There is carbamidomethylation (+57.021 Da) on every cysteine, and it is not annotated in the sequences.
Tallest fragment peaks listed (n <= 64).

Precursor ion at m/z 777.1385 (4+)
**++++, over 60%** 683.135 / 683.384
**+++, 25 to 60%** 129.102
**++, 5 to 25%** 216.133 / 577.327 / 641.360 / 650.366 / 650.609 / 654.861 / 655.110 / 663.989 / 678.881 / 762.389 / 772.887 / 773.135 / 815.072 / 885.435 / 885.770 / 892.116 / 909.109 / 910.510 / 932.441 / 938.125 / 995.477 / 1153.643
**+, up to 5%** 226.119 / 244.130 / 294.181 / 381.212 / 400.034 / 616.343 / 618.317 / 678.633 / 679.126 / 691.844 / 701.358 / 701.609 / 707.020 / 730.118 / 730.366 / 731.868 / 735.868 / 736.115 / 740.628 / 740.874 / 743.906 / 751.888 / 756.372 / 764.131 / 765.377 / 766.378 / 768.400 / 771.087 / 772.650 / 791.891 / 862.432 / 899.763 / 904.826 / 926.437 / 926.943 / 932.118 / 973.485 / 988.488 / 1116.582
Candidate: STDKGESLGIKHEEAPGHRPTTNPNASKF
Reliability: very likely
Modifications: none
Precursor mass error: -0.9 ppm
Matched intensity: 26%
Backbone bonds with an ion: 13 of 28
Precursor neutral mass: 3104.525 Da
Order not shown by the fragments: S1-T2, G5-I10, P16-N23, P24-N25, K28-F29
What each peak is: 226.119 (int. APG), 294.181 (y2), 381.212 (y3), 618.317 (b12-H2O²⁺), 663.989 (y18³⁺), 691.844 (b13²⁺), 701.358 (y26⁴⁺), 701.609 (y26⁴⁺+i), 730.118 (y27⁴⁺), 730.366 (y27⁴⁺+i), 756.372 (b14²⁺), 762.389 (y14²⁺), 772.650 (p-H2O⁴⁺), 772.887 (p-NH3⁴⁺), 773.135 (p-NH3⁴⁺+i), 791.891 (b15²⁺), 815.072 (b23³⁺), 862.432 (y16²⁺), 885.435 (b25³⁺), 885.770 (b25³⁺+i), 892.116 (y25³⁺), 909.109 (b26³⁺), 926.943 (y17²⁺), 938.125 (b27³⁺), 988.488 (b10), 995.477 (y18²⁺), 1116.582 (b11)

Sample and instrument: Sample organism: Homo sapiens. The peptides come from proteins digested with chymotrypsin. Instrument = Q Exactive Plus; fragmentation = HCD.